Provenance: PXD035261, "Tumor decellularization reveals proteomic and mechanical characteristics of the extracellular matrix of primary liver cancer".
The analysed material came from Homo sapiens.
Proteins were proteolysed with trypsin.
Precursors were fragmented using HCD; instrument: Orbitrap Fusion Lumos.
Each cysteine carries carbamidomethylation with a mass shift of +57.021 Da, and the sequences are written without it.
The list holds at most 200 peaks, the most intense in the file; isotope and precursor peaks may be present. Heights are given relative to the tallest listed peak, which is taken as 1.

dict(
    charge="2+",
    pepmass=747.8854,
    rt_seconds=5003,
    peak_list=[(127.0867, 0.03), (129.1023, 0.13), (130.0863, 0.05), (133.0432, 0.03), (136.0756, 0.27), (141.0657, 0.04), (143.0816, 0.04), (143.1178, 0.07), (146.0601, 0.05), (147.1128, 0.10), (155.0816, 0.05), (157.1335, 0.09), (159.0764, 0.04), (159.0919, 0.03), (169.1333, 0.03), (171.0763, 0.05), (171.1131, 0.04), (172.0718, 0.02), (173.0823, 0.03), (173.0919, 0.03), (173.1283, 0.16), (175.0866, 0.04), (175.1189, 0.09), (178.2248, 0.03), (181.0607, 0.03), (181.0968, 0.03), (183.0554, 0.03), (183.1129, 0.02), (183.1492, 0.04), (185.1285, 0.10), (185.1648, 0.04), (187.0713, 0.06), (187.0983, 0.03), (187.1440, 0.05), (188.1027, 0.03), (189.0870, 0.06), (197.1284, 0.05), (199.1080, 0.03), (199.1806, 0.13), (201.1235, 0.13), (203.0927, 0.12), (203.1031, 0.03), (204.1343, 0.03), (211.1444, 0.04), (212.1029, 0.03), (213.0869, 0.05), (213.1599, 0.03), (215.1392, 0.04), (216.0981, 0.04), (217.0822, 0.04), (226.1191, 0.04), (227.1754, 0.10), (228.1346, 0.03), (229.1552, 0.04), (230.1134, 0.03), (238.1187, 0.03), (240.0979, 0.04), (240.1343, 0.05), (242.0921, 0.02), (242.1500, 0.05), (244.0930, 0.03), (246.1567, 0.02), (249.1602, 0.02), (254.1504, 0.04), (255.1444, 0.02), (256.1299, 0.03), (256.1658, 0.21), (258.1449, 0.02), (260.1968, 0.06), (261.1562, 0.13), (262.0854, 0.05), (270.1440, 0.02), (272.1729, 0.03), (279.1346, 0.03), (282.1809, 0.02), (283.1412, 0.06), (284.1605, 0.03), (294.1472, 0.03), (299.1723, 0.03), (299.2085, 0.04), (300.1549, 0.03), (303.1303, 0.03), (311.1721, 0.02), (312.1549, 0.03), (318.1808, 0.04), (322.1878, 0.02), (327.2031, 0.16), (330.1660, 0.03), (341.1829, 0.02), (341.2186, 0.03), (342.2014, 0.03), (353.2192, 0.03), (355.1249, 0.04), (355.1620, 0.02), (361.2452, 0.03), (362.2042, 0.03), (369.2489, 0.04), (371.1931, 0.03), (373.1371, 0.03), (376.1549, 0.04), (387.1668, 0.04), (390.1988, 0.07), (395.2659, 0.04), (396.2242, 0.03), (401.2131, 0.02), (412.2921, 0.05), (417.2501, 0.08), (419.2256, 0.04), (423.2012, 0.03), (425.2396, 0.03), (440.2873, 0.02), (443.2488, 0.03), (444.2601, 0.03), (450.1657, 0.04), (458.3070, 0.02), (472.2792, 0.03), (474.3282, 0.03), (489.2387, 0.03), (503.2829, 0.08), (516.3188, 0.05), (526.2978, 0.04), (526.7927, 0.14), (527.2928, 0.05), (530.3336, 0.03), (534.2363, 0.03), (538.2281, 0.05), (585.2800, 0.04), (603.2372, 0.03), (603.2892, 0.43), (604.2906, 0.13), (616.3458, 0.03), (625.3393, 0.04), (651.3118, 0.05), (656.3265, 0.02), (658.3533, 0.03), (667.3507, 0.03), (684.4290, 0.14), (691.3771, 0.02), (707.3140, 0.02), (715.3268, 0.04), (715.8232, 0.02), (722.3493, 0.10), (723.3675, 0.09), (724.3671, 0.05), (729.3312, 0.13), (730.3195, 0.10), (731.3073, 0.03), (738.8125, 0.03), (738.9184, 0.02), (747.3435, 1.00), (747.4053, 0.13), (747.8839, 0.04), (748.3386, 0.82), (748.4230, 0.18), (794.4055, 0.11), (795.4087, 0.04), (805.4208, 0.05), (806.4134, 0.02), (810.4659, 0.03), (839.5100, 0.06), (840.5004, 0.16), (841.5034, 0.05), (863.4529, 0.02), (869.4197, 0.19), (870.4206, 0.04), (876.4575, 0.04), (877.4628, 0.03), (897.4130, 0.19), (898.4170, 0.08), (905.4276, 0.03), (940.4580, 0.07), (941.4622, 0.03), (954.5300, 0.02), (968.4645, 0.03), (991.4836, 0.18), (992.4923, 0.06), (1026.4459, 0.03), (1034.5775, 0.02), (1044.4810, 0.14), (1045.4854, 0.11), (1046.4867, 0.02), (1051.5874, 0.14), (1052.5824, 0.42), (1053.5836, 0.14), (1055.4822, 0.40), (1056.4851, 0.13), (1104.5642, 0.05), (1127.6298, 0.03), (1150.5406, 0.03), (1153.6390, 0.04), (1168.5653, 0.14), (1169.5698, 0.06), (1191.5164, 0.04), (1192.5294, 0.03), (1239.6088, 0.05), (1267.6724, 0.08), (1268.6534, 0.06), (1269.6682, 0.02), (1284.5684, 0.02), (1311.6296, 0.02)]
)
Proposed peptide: ALAALDAFALN[+0.9840]M[+15.9949]TR
Match probability: 99%
Next best: -
Modified residues: deamidation on N11 and oxidation on M12 | Chemical formula: C65H107N17O21S | Matched intensity: 20% | Bond coverage: 11 of 13 | Protein match: Carbohydrate sulfotransferase 7 (CHST7, Q9NS84) | Taxon: Homo sapiens | Measured neutral mass: 1493.756 Da | Stretches of unproven order: A1-L2, M12-T13
Marked peaks: a2 at 157.1335, y1 at 175.1189, b2 at 185.1285, b3 at 256.1658, a4 at 299.2085, int(ALD) at 300.1549, b4 at 327.2031, int(LAAL) at 369.2489, int(AALD) at 371.1931, int(LN[+0.9840]M[+15.9949]) at 376.1549, a5 at 412.2921, y3 at 423.2012, b5 at 440.2873, y4 at 538.2281, y5 at 651.3118, y6-64 at 658.3533, y6 at 722.3493, p^2 at 747.8839, y7-64 at 805.4208, y7 at 869.4197, y7 M+1 at 870.4206, y8-64 at 876.4575, y8-64 M+1 at 877.4628, y8 at 940.4580, y8 M+1 at 941.4622, y9-64 at 991.4836, y9-64 M+1 at 992.4923, y9 at 1055.4822, y9 M+1 at 1056.4851, y10-64 at 1104.5642, y10 at 1168.5653, y10 M+1 at 1169.5698, y11 at 1239.6088